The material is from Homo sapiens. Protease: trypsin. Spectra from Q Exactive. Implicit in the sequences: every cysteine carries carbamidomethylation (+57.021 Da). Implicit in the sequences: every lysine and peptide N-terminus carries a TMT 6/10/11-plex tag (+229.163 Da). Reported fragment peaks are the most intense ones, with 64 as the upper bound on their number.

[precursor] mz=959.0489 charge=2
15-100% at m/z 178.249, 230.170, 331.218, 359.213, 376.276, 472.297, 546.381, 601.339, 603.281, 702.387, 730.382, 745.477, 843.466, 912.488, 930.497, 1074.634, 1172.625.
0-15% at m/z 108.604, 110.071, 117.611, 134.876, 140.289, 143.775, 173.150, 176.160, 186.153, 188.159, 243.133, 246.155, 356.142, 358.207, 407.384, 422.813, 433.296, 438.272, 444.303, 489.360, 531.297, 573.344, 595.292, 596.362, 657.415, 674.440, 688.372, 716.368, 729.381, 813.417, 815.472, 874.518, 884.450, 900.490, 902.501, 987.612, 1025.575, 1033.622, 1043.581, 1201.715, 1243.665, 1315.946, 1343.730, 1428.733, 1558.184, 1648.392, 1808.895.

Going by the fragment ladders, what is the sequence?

For the precursor at m/z 959.0489 in charge state 2+, the neutral mass is 1916.083 Da.

y-ion series, C-terminus onward, starting at 19.018 (water plus a proton):
y1 376.276: +357.258 = K(+229.16)
y2 489.360: +113.084 = L/I
y3 546.381: +57.021 = G
y4 674.440: +128.059 = Q
y5 745.477: +71.037 = A
y6 874.518: +129.041 = E
y7 987.612: +113.094 = L/I
y8 1074.634: +87.022 = S
End of the y ladder to MH+: 842.46 = a gap (residues unknown)

b series (read from the N-terminus; start 1.007, a proton):
b1 359.213: +358.206 = E with the terminal +229.16
b2 472.297: +113.084 = L/I
b3 601.339: +129.042 = E
b4 730.382: +129.043 = E
b5 843.466: +113.084 = L/I
b6 930.497: +87.031 = S
b7 1043.581: +113.084 = L/I
b8 1172.625: +129.044 = E
b9 1243.665: +71.040 = A
b11 1428.733: +185.068 = maybe A + N, or G + Q; order not shown
The whole peptide (MH+ - H2O) lies 470.35 above the last b ion, matching maybe K(+229.16) + L/I; order not shown

The matched peptide is ELEELSLEAQGIK, calculated mass 1916.087 Da. The mass differences alone cannot distinguish L from I.

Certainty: 99%
Fragment assignments: 376.276: y1, 489.360: y2, 546.381: y3, 674.440: y4, 745.477: y5, 874.518: y6, 987.612: y7, 1074.634: y8, 359.213: b1, 472.297: b2, 601.339: b3, 730.382: b4, 843.466: b5, 930.497: b6, 1043.581: b7, 1172.625: b8, 1243.665: b9, 1428.733: b11, 657.415: y4-NH3, 912.488: b6-H2O, 1025.575: b7-H2O, 331.218: a1, 444.303: a2, 573.344: a3, 702.387: a4, 815.472: a5, 902.501: a6, 243.133: internal LE, 230.170: whole tag